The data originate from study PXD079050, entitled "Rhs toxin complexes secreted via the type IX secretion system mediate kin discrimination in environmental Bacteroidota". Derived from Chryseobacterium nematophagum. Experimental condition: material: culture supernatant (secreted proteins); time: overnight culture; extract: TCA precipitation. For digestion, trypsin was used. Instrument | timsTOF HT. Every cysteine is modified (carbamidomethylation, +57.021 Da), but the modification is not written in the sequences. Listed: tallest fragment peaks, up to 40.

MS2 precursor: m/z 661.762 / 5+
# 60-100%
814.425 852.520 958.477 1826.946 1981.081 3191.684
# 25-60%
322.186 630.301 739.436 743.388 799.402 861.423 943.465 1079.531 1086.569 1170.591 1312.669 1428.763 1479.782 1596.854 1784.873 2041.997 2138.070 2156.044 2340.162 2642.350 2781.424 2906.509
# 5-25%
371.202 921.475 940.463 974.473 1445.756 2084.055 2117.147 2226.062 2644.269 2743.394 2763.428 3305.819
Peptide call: ITALKPDIILANKEENNKEQVEALMQHSK
Match probability: 0.99
Modified residues: none; Calculated mass: 3303.7497 Da; Bonds covered: 14 of 28; Source protein: Cobalamin-binding protein (D1632_14060, A0A3M7L7I1); Protein's organism: Chryseobacterium nematophagum; Residues whose order the peaks leave open: T2-L4, K5-D7, L10-A11, K13-E14, E15-E19, Q20-V21, M25-Q26, H27-K29
What each peak is: 371.202 is y3, 630.301 is y5, 739.436 is b7, 743.388 is y6, 814.425 is y7, 852.520 is b8, 943.465 is y8, 1170.591 is y10, 1784.873 is y15, 2041.997 is y17, 2117.147 is b19-H2O, 2156.044 is y18, 2340.162 is y20, 2906.509 is y25, 3191.684 is y28